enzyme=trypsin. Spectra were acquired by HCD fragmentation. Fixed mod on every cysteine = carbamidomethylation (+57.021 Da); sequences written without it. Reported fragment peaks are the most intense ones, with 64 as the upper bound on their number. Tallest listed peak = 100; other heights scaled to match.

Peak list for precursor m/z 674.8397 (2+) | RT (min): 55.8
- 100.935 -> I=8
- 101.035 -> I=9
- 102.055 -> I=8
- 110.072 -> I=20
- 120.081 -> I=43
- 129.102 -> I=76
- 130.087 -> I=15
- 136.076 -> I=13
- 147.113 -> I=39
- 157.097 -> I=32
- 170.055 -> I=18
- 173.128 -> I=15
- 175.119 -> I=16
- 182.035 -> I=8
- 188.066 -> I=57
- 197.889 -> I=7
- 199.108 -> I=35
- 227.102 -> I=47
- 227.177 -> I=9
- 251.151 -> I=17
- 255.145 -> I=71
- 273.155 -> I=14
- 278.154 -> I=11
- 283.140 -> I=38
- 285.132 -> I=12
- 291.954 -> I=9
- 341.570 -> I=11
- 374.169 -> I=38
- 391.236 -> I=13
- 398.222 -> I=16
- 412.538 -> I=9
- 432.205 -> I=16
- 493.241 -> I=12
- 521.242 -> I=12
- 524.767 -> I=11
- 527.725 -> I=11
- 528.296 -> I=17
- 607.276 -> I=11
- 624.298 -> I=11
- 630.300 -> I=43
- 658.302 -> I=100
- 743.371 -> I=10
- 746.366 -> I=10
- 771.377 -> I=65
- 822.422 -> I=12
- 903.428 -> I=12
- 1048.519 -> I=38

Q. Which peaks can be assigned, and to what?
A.
147.113: y(1) +K
278.154: y(2) +M
391.236: y(3) +I
528.296: y(4) +H
822.422: y(6) +FF
1048.519: y(8) +PE
524.767: y(8)^2
101.035: b(1) +(+43.01)-G
188.066: b(2) +S
129.102: y(1)-H2O
130.087: y(1)-NH3
170.055: b(2)-H2O
283.140: b(3)-H2O
273.155: a(3)
374.169: internal-PEF
432.205: internal-FFH
521.242: internal-PEFF
658.302: internal-PEFFH
771.377: internal-PEFFHI
102.055: imm E
110.072: imm H
120.081: imm F

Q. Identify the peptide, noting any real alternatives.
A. (+43.01)-GSIPEFFHIMK
ID confidence: 99%

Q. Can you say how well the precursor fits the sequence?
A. Taking 674.8395 as the calculated m/z, the error equals +0.2 ppm.

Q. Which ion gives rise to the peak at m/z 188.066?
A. The peak at m/z 188.066 is assigned to b(2), which represents the first 2 residues (GS), charge 1+.